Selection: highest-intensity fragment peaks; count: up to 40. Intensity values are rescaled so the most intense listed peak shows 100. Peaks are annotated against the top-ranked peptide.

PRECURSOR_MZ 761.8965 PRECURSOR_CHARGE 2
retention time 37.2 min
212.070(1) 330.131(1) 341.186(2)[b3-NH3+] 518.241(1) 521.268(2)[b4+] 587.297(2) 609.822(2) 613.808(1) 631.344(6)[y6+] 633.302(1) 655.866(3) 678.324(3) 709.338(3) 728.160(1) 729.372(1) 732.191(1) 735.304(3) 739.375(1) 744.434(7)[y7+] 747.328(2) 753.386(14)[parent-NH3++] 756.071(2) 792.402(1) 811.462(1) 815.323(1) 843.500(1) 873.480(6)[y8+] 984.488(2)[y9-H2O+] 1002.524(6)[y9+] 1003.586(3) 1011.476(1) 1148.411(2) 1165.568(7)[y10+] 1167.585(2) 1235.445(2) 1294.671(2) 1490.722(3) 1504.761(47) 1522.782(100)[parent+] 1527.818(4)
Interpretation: QTKYEELQVTAGR (confidence 90%)
Mods: none; Formula: C65H107N19O23; Theoretical neutral mass: 1521.7787 Da; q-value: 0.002; Residues the ladder does not order: Q1-K3, Q8-R13

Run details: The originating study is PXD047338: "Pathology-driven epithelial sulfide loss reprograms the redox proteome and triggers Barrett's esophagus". The sample was sourced from Homo sapiens. For digestion, trypsin was used. Note that the instrument was timsTOF Pro 2.